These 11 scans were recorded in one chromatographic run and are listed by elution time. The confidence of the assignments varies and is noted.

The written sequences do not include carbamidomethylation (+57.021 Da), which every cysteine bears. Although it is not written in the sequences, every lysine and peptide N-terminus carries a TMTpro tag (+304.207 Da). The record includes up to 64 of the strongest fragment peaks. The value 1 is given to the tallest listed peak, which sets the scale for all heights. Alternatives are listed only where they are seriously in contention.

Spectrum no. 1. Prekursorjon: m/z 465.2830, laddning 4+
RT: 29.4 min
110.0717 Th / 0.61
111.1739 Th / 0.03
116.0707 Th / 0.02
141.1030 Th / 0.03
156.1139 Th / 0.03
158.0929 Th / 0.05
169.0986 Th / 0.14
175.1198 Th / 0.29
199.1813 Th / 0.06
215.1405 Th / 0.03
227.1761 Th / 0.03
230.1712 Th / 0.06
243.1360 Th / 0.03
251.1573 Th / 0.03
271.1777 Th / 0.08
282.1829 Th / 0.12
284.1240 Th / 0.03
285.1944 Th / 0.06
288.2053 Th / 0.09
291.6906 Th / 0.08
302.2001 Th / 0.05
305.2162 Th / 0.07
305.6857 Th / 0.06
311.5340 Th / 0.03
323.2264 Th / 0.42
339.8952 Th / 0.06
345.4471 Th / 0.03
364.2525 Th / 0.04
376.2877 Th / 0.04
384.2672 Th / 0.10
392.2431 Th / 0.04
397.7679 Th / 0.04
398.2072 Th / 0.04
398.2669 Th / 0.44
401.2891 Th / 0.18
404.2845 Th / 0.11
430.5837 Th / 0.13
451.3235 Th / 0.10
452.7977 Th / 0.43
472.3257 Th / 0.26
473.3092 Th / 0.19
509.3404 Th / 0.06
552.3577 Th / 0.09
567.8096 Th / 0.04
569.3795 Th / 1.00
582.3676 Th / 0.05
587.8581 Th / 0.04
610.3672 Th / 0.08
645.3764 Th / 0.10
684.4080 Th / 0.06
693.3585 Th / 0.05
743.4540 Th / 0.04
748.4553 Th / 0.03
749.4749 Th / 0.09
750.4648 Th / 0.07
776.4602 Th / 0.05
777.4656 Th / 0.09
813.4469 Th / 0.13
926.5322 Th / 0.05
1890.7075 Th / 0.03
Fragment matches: nothing assigned
Call: no confident match

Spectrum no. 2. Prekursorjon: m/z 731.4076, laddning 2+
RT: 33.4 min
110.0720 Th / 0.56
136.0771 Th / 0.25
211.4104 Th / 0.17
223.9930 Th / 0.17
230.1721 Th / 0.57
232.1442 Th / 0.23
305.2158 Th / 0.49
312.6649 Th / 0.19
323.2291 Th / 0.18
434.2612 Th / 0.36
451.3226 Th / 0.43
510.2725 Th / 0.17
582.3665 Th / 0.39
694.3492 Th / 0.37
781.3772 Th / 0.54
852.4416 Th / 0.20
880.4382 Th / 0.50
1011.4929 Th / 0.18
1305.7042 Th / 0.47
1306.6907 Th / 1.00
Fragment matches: 451.3226: y1+; 582.3665: y2+; 434.2612: b1+; 694.3492: b3+; 781.3772: b4+; 880.4382: b5+; 1011.4929: b6+; 305.2158: cleaved tag
Call: EMESVMK, 0.85

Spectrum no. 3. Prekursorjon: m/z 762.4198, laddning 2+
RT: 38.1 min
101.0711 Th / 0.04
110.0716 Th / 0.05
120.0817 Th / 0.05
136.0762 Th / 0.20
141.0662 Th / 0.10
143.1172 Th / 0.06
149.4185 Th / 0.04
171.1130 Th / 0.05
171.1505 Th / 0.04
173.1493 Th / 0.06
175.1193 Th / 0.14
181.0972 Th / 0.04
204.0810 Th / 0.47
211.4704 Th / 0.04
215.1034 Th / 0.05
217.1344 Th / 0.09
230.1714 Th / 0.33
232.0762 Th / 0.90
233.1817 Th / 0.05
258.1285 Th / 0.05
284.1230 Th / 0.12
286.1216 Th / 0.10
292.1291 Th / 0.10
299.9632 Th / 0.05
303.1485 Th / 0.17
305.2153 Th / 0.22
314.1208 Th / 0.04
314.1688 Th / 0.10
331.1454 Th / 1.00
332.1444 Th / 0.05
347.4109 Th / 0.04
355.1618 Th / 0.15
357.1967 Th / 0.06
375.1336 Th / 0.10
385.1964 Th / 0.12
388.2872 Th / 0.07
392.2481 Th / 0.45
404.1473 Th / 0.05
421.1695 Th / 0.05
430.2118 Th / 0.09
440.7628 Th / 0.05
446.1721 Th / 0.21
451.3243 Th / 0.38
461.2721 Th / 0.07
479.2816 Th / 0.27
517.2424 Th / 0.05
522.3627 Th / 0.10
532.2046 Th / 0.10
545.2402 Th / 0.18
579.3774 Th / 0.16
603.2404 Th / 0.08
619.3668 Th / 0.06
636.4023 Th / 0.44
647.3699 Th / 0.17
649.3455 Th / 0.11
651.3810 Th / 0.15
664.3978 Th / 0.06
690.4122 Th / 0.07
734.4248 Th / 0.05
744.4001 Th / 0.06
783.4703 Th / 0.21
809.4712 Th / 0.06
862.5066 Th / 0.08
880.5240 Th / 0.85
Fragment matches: nothing assigned
Call: not identified

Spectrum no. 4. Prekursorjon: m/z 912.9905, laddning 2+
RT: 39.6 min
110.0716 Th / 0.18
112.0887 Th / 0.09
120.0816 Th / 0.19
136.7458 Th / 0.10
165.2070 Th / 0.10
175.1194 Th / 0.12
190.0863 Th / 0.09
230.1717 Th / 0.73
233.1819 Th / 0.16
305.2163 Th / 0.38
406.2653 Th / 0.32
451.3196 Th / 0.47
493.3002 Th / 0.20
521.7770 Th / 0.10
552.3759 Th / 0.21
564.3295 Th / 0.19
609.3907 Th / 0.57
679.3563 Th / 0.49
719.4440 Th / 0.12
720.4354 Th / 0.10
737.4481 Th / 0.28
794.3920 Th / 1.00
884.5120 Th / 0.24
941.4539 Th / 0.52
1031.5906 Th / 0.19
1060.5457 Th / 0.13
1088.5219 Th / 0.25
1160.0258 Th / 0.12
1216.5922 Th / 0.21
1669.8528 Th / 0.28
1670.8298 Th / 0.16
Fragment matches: nothing assigned
Call: not identified

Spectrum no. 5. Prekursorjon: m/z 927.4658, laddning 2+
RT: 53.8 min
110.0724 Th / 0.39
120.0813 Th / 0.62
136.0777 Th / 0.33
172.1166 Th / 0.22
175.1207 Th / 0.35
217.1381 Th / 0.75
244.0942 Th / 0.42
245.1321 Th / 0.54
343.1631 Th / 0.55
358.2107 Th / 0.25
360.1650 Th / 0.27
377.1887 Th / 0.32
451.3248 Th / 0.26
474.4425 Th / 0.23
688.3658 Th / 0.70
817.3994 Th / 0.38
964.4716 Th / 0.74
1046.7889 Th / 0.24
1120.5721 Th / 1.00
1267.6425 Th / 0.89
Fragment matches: nothing assigned
Call: not identified

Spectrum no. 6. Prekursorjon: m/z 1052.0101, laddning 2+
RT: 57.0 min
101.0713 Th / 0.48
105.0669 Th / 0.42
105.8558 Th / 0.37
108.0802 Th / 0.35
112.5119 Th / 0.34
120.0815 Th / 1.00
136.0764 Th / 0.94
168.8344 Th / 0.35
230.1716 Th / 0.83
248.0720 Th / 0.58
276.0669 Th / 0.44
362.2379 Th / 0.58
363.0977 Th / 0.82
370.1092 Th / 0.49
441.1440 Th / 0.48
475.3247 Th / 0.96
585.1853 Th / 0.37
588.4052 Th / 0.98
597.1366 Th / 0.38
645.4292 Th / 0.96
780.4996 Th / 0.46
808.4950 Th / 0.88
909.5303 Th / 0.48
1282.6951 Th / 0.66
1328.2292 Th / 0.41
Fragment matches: nothing assigned
Call: no confident match

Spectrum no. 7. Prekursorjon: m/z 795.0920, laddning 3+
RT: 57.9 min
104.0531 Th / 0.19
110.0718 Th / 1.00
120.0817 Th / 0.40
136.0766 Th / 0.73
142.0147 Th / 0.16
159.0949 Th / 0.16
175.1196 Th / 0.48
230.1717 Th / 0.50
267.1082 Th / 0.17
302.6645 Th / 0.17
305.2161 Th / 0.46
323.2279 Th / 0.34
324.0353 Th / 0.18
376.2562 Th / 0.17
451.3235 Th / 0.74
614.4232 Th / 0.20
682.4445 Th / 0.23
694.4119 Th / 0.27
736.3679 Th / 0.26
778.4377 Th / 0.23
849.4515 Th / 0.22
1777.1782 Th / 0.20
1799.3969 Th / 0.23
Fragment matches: nothing assigned
Call: no reliable match

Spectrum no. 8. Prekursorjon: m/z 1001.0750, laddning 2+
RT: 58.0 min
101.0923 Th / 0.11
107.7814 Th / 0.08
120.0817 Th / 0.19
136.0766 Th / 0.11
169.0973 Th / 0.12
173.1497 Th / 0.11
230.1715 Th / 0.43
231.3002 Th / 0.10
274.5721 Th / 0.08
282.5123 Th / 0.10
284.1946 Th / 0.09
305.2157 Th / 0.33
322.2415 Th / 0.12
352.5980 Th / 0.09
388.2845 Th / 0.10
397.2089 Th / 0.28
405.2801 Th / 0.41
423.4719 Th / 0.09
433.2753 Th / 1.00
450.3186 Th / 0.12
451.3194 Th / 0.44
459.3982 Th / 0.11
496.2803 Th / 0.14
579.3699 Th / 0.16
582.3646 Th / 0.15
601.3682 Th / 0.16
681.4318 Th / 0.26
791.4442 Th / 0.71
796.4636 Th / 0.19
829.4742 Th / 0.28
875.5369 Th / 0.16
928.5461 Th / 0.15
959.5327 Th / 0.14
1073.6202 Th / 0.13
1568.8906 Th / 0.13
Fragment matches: nothing assigned
Call: unassigned

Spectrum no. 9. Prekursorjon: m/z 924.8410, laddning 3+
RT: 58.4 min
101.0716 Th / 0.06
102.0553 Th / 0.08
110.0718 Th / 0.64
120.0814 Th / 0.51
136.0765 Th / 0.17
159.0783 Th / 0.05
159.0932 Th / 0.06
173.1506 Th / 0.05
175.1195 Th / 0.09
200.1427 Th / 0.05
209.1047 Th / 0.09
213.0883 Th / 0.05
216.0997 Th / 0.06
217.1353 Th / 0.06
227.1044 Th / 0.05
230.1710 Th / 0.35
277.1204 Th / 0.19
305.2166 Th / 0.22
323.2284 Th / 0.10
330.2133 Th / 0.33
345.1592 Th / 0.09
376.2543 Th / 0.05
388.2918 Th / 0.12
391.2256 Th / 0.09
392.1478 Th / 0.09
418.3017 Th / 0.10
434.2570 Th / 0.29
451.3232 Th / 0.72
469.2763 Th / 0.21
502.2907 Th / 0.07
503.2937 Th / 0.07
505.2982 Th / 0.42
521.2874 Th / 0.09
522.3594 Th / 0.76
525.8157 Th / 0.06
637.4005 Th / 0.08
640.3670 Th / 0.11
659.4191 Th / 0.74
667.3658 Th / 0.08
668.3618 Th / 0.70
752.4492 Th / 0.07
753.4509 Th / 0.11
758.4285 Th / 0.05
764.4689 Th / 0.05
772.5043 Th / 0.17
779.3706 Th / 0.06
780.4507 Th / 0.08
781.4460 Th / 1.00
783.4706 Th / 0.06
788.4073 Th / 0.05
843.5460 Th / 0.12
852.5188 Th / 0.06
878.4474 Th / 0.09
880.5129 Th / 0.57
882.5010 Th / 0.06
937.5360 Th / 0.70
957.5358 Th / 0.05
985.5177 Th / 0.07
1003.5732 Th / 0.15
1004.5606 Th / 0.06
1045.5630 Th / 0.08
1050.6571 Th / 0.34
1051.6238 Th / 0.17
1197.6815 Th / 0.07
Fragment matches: nothing assigned
Call: not identified

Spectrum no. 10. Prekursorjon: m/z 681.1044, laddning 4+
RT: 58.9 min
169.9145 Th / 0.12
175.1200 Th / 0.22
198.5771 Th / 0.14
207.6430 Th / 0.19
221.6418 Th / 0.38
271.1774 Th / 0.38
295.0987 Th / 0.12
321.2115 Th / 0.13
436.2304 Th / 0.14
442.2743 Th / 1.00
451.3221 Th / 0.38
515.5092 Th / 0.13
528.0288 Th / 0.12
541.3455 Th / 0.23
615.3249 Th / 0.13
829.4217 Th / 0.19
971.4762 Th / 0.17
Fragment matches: nothing assigned
Call: unidentified

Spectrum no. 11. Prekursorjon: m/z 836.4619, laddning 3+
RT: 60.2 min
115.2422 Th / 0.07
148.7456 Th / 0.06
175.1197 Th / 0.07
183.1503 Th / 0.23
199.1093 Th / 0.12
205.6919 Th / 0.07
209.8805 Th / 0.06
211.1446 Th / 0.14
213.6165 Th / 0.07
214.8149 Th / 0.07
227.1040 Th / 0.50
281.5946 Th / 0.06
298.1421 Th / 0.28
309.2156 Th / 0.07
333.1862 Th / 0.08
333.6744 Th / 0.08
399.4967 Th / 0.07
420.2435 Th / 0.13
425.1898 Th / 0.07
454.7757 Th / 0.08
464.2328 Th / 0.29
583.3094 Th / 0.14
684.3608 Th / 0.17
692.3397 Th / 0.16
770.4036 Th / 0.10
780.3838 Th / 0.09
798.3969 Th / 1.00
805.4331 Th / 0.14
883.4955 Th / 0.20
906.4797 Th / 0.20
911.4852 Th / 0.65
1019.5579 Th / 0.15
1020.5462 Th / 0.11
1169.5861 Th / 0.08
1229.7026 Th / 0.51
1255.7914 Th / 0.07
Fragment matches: nothing assigned
Call: no reliable match

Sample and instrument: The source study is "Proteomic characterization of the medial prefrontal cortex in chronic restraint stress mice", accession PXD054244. Sample origin: Mus musculus. Recorded for this sample: material: medial prefrontal cortex. The peptides come from proteins digested with trypsin. Spectra from Orbitrap Fusion Lumos.